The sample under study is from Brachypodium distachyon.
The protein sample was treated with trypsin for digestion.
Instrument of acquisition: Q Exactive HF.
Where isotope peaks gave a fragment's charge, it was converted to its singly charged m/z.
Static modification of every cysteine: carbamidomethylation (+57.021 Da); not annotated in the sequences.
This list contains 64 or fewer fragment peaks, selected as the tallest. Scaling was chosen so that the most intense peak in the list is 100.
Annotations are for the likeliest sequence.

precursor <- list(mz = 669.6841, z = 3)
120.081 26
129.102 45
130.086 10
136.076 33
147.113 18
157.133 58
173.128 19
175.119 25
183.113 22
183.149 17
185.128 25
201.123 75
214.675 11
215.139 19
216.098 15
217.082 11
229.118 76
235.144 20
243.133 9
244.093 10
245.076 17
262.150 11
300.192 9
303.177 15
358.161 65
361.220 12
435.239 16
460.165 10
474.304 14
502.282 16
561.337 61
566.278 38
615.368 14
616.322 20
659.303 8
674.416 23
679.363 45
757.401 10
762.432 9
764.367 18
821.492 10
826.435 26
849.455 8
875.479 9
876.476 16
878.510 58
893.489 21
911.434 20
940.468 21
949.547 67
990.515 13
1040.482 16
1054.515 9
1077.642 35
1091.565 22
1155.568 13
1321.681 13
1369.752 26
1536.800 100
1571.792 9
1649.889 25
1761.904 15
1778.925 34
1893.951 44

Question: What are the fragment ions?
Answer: y1+ +R 175.119; y2+ +S 262.150; y3+ +V 361.220; y4+ +L 474.304; y5+ +S 561.337; y6+ +I 674.416; y7+ +F 821.492; y8+ +G 878.510; y9+ +A 949.547; y10+ +K 1077.642; y14+ 1536.800; y15+ +I 1649.889; y16+ +E 1778.925; y17+ +D 1893.951; b2+ +LD 229.118; b3+ +E 358.161; y16-NH3+ 1761.904; b9-H2O+ 1040.482; a2+ 201.123; EI-CO internal 215.139; EN-CO internal 216.098; SE internal 217.082; EI internal 243.133; EN internal 244.093; DE internal 245.076; SLV internal 300.192; SENE internal 460.165; Imm-F 120.081

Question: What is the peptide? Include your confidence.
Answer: LDEISENEKAGFISLVSR (confidence 99%)

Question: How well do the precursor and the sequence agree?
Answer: The calculated value is m/z 669.6846, and the resulting error is -0.8 ppm.

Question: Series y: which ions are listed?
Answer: y1, y2, y3, y4, y5, y6, y7, y8, y9, y10, y14, y15, y16 and y17.

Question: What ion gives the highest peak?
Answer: m/z 1536.800 is due to y14+, that is, the last 14 residues (SENEKAGFISLVSR), charge 1+.

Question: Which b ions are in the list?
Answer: b2 and b3.